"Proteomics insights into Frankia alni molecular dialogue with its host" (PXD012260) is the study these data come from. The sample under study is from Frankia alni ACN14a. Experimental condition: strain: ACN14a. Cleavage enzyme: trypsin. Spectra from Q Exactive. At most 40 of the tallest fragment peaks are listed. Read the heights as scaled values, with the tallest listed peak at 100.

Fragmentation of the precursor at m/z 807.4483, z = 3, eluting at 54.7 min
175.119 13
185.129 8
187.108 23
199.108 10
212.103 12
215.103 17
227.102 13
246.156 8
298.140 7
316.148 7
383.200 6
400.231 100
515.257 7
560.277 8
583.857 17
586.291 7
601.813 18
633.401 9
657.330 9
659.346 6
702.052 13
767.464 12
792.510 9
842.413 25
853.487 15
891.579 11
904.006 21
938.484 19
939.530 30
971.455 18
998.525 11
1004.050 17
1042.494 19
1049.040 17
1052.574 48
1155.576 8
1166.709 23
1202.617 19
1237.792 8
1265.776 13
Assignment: LLRPGGVVVFAGVLAEGQAADPGAR
Posterior probability: 99%
Elemental formula: C108H178N32O31 | Mass error: -4.3 ppm | Bond coverage: 13 of 24 | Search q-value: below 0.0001 | Taxon: Frankia alni | Precursor neutral mass: 2419.323 Da | Order not fixed by the main ion series: L1-V8, F10-G12, G17-Q18, P22-G23
Annotated peaks: 175.119 -> y1 | 185.129 -> internal LA | 212.103 -> internal PGG | 246.156 -> y2 | 383.200 -> y4-NH3 | 400.231 -> y4 | 515.257 -> y5 | 583.857 -> b12^2+ | 586.291 -> y6 | 657.330 -> y7 | 792.510 -> b8 | 842.413 -> y9 | 891.579 -> b9 | 971.455 -> y10 | 1042.494 -> y11 | 1155.576 -> y12 | 1166.709 -> b12 | 1265.776 -> b13